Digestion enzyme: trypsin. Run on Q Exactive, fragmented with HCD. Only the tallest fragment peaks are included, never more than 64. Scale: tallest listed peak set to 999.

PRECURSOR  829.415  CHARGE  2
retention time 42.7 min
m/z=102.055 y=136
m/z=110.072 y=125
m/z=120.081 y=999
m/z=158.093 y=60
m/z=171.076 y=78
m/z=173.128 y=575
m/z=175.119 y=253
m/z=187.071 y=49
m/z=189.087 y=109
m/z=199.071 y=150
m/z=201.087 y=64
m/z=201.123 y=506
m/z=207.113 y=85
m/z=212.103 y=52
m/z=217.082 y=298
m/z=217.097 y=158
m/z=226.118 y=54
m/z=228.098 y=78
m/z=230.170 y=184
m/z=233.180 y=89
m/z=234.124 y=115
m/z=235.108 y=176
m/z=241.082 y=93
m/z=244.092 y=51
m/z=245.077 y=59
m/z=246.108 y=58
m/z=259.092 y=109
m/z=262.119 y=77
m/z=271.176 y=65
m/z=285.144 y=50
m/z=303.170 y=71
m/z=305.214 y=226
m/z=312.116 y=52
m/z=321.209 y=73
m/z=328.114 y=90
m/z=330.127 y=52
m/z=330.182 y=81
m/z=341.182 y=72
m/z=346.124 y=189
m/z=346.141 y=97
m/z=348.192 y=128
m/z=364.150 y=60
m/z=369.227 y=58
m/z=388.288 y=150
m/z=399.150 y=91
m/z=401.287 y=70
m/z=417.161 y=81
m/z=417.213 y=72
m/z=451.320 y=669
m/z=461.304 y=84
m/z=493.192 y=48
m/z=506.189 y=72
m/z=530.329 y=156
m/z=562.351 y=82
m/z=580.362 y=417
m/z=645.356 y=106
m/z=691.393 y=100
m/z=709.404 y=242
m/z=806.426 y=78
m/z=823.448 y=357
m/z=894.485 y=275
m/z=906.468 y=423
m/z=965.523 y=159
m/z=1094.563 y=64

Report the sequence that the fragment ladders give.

Charge 2+ and m/z 829.415 put the neutral mass of the precursor at 1656.815 Da.

y series, C-terminal residue first, counted from water plus a proton (19.018):
y1 451.320: +432.302 = K(+304.21)
y2 580.362: +129.042 = E
y3 709.404: +129.042 = E
y4 823.448: +114.044 = N
y5 894.485: +71.037 = A
y6 965.523: +71.038 = A
y7 1094.563: +129.040 = E
From: last y ion; to: whole peptide (MH+); difference: 563.26 = a stretch of undetermined residues

b ladder, read from the N-terminal end, beginning with a proton (1.007):
b2 201.123: +200.116 = a gap, perhaps L/I + S, or T + V
b3 348.192: +147.069 = F

Given the precursor mass, the b ion at 348.192 and the y ion at 1094.563 break bonds that are 216.07 apart: a gap, perhaps D + T, or E + S

These steps get as far as [200.116 Da]F[216.07 Da]EAANEEK[TMTpro], leaving the gaps open.

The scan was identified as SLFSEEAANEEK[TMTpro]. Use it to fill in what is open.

Gap 200.116 -> SL (200.116)
Gap 216.07 -> SE (216.075)
The whole peptide comes to 1656.817 Da, against 1656.815 measured.

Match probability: 99%
Peak identities: 102.055 imm. E, 120.081 imm. F, 173.128 a2, 189.087 int. SE-CO, 199.071 int. SE-H2O, 201.087 int. EA, 201.123 b2, 207.113 int. FS-CO, 217.082 int. SE, 217.097 int. FS-H2O, 235.108 int. FS, 241.082 int. EE-H2O, 244.092 int. NE, 259.092 int. EE, 305.214 whole tag, 328.114 int. SEE-H2O, 330.127 int. EEA, 330.182 b3-H2O, 346.124 int. SEE, 346.141 int. FSE-H2O, 348.192 b3, 364.150 int. FSE, 417.161 int. SEEA, 417.213 b4-H2O, 451.320 y1, 493.192 int. FSEE, 562.351 y2-H2O, 580.362 y2, 691.393 y3-H2O, 709.404 y3, 806.426 y4-NH3, 823.448 y4, 894.485 y5, 965.523 y6, 1094.563 y7